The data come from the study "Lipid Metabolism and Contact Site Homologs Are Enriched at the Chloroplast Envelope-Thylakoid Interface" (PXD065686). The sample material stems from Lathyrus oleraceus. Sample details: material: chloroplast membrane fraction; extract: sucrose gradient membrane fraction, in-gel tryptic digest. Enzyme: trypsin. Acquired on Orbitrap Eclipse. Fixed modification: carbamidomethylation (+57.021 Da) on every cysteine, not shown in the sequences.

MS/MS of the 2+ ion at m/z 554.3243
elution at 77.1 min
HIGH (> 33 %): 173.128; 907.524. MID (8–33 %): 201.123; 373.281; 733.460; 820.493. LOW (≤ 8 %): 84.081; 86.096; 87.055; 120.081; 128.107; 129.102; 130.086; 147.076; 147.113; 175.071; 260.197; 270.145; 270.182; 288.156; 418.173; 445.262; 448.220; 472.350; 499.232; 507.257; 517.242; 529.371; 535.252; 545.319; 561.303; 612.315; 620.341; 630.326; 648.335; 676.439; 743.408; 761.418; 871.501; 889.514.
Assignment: SISSGFGVLLK 99%
Molecular formula: C51H86N12O15 | Calculated mass: 1106.6336 Da | Matched intensity: 88% | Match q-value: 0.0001 | Neutral mass: 1106.634 Da | Residues whose order the peaks leave open: S1-I2
Matched peaks: y1 (147.113); y2 (260.197); y3 (373.281); y4 (472.350); y5 (529.371); y6 (676.439); y7 (733.460); y8 (820.493); y9 (907.524); b2 (201.123); b3 (288.156); y1-H2O (129.102); y1-NH3 (130.086); y9-H2O (889.514); y9-H2O++ (445.262); b3-H2O (270.145); a2 (173.128); p-H2O++ (545.319); internal SS-CO (147.076); internal SS (175.071); internal GVL (270.182); K-NH3 immonium (84.081); L/I immonium (86.096); F immonium (120.081)